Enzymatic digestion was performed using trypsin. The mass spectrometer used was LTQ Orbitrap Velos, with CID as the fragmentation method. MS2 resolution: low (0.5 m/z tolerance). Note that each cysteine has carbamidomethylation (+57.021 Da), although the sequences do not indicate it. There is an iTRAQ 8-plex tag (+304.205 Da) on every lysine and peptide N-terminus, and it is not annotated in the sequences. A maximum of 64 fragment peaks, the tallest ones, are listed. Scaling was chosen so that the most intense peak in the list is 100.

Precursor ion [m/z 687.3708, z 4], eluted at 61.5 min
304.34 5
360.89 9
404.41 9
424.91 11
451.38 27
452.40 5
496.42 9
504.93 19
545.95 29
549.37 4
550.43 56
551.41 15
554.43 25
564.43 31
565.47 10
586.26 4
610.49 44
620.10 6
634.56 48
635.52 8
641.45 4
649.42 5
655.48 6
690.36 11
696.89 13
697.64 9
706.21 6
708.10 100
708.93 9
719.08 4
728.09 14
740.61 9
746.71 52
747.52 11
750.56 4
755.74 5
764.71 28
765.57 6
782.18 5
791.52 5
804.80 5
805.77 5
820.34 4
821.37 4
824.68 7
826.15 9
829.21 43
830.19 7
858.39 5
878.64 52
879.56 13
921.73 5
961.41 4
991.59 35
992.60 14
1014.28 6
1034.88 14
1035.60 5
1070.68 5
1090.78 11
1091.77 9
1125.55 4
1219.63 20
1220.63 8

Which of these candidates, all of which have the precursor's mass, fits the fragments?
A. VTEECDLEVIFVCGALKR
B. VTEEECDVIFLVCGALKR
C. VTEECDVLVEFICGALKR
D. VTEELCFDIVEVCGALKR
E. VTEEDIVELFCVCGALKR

Final answer: E, VTEEDIVELFCVCGALKR. b and y ions matched to peaks: 10 for A, 14 for B, 10 for C, 10 for D and 17 for E.

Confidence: 0.99
What each peak is: y9++ (708.10) | b5 or y12++ (878.64) | b3 (634.56) | b8++ (610.49) | y11++ (829.21) | b6 (991.59) | y10++ (764.71) | y7++ (554.43) | b8 (1219.63) | y6++ (504.93) | y5++ (424.91) | b7 or y7-NH3 (1090.78) | y3++ (360.89) | b10++ (740.61) | b1 (404.41) | b8 isotope (1220.63) | b3 isotope (635.52) | b15++ (1014.28) | y2++ (304.34) | b16++ (1070.68) | y4 (791.52) | y12+++ (586.26)